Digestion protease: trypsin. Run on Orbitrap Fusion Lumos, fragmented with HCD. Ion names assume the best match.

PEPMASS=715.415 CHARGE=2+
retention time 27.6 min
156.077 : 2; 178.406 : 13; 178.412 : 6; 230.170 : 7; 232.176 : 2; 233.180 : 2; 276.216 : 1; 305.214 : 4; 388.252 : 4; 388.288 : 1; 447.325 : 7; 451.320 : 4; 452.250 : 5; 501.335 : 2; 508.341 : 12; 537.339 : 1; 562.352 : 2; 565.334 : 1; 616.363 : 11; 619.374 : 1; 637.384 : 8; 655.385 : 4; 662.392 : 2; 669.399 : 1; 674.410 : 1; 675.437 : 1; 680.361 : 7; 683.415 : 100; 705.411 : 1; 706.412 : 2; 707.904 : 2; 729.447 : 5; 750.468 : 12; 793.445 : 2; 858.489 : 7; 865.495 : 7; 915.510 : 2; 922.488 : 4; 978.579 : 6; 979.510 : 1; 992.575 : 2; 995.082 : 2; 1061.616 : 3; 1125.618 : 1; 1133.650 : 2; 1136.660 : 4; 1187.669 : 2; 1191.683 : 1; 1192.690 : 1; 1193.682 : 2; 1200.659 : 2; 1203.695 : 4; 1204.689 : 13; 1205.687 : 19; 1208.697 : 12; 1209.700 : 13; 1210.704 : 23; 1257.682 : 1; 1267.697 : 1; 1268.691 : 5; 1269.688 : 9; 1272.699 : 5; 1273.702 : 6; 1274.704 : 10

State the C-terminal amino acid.
Lysine (K).

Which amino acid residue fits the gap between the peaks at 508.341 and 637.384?
Measured gap 129.043 versus residue mass 129.043: a match to glutamate (E).

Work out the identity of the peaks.
451.32 y_1 +K(+304.21); 508.34 y_2 +G; 637.38 y_3 +E; 750.47 y_4 +I; 865.50 y_5 +D; 978.58 y_6 +I; 452.25 b_1 +(+304.21)-M(+15.99); 565.33 b_2 +I; 680.36 b_3 +D; 793.45 b_4 +I; 922.49 b_5 +E; 979.51 b_6 +G; 619.37 y_3-H2O; 501.34 b_2-CH4SO; 616.36 b_3-CH4SO; 729.45 b_4-CH4SO; 858.49 b_5-CH4SO; 915.51 b_6-CH4SO; 537.34 a_2; 683.42 precursor-CH4SO++; 706.41 precursor-H2O++; 305.21 cleaved tag

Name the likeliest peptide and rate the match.
* (+304.21)-M(+15.99)IDIEGK(+304.21) - 0.99

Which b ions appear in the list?
b1, b2, b3, b4, b5 and b6.

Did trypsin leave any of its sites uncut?
Zero missed sites.